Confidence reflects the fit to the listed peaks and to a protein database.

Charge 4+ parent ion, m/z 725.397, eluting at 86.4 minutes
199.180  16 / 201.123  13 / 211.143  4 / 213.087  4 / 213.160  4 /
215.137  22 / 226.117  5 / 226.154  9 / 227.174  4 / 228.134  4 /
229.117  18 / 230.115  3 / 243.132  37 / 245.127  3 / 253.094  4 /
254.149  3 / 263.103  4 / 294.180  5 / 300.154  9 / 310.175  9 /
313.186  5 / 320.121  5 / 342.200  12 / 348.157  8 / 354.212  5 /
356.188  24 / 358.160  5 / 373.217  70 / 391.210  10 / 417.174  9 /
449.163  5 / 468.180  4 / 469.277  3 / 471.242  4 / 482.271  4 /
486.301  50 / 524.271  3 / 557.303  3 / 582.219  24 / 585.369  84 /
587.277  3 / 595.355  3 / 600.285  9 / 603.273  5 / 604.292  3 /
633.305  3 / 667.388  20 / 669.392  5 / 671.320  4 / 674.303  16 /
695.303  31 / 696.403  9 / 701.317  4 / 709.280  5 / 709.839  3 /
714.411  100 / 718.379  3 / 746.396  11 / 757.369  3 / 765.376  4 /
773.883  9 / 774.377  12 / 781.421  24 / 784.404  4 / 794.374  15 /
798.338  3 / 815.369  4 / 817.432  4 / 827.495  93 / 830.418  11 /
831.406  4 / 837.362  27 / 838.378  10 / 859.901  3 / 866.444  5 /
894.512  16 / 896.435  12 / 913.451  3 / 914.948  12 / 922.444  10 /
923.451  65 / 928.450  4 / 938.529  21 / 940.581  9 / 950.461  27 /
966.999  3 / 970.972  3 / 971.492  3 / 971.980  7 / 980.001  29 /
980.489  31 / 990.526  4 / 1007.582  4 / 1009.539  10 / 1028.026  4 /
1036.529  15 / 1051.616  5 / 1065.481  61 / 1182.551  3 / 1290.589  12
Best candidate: KPDFDAYIDPQKQLADLIIEVLPTR - 99%
Mods: none; Explained intensity: 65%; Bond coverage: 16 of 24; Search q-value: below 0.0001; Protein: Phosphoribulokinase (Prk, B5Y5F0); Location: 225-249; Taxon: Phaeodactylum tricornutum; Observed mass: 2897.559 Da
Assignments:
- 373.22: y3
- 486.30: y4
- 585.37: y5
- 714.41: y6
- 827.50: y7
- 940.58: y8
- 226.15: b2
- 603.27: b5
- 674.30: b6
- 950.46: b8
- 1065.48: b9
- 1290.59: b11
- 709.84: b12²⁺
- 773.88: b13²⁺
- 830.42: b14²⁺
- 923.45: b16²⁺
- 980.00: b17²⁺
- 1036.53: b18²⁺
- 356.19: y3-NH3
- 469.28: y4-NH3
- 696.40: y6-H2O
- 1028.03: b18-NH3²⁺
- 313.19: a3
- 199.18: internal LI-CO
- 201.12: internal ID-CO
- 211.14: internal LP
- 213.09: internal PD
- 213.16: internal VL
- 215.14: internal IE-CO
- 226.12: internal PQ
- 227.17: internal LI
- 229.12: internal ID
- 243.13: internal IE
- 263.10: internal DF
- 300.15: internal LAD
- 342.20: internal DLI
- 354.21: internal PQK
- 449.16: internal DFDA
- 482.27: internal PQKQ
- 595.36: internal PQKQL
- 709.28: internal PDFDAY
Probably mixed in: HDSQNLVQPGFDGLNNLITGLPFLYK [z=4] - b2 253.09, y2 310.18, b4 468.18, b5 582.22, b6 695.30, b7 794.37, y8 938.53, y9 1051.62

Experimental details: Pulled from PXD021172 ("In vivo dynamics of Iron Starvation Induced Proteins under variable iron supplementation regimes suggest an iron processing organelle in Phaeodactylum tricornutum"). Sampled organism(s): Phaeodactylum tricornutum. Recorded for this sample: material: cells. The proteins were cleaved with trypsin. The instrument used was Q Exactive Plus.